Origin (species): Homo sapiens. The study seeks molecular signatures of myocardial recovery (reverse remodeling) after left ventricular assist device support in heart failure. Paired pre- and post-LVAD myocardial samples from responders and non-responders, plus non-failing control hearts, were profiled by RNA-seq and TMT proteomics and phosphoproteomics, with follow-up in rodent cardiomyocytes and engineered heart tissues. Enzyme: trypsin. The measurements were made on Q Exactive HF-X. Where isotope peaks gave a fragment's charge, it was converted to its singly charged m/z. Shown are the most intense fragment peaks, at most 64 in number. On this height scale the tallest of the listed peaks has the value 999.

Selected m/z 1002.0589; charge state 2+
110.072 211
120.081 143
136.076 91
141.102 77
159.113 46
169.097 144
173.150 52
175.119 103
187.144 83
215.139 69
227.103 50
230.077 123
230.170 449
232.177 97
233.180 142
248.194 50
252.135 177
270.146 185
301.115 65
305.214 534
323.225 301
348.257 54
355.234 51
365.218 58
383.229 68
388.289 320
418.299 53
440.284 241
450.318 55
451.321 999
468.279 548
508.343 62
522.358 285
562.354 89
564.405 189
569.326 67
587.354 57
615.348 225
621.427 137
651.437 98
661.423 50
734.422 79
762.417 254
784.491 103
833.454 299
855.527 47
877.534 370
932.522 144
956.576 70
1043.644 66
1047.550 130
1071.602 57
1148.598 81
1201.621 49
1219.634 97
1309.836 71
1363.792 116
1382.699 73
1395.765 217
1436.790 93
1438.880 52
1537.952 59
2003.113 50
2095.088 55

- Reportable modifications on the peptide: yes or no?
  Modified: yes (a TMTpro tag on the N-terminus and a TMTpro tag on K12).

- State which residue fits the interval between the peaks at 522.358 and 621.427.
  Spacing 99.069 -> valine (V), residue mass 99.068.

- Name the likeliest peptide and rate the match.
  (+304.21)-YFFAVDTAYVAK(+304.21)
Probability correct: 0.99

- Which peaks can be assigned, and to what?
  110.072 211 n/a
120.081 143 immonium F
136.076 91 immonium Y
141.102 77 n/a
159.113 46 n/a
169.097 144 n/a
173.150 52 n/a
175.119 103 n/a
187.144 83 n/a
215.139 69 n/a
227.103 50 n/a
230.077 123 n/a
230.170 449 n/a
232.177 97 n/a
233.180 142 n/a
248.194 50 n/a
252.135 177 n/a
270.146 185 n/a
301.115 65 n/a
305.214 534 cleaved tag
323.225 301 n/a
348.257 54 n/a
355.234 51 n/a
365.218 58 n/a
383.229 68 n/a
388.289 320 n/a
418.299 53 n/a
440.284 241 a1
450.318 55 n/a
451.321 999 y1
468.279 548 b1
508.343 62 n/a
522.358 285 y2
562.354 89 n/a
564.405 189 n/a
569.326 67 n/a
587.354 57 a2
615.348 225 b2
621.427 137 y3
651.437 98 n/a
661.423 50 n/a
734.422 79 a3
762.417 254 b3
784.491 103 y4
833.454 299 b4
855.527 47 y5
877.534 370 n/a
932.522 144 b5
956.576 70 y6
1043.644 66 n/a
1047.550 130 b6
1071.602 57 y7
1148.598 81 b7
1201.621 49 b8-H2O
1219.634 97 b8
1309.836 71 n/a
1363.792 116 n/a
1382.699 73 b9
1395.765 217 n/a
1436.790 93 n/a
1438.880 52 n/a
1537.952 59 n/a
2003.113 50 parent
2095.088 55 n/a

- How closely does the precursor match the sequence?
  We calculate m/z 1002.0603, so the error is -1.4 ppm.

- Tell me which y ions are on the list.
  y1, y2, y3, y4, y5, y6 and y7.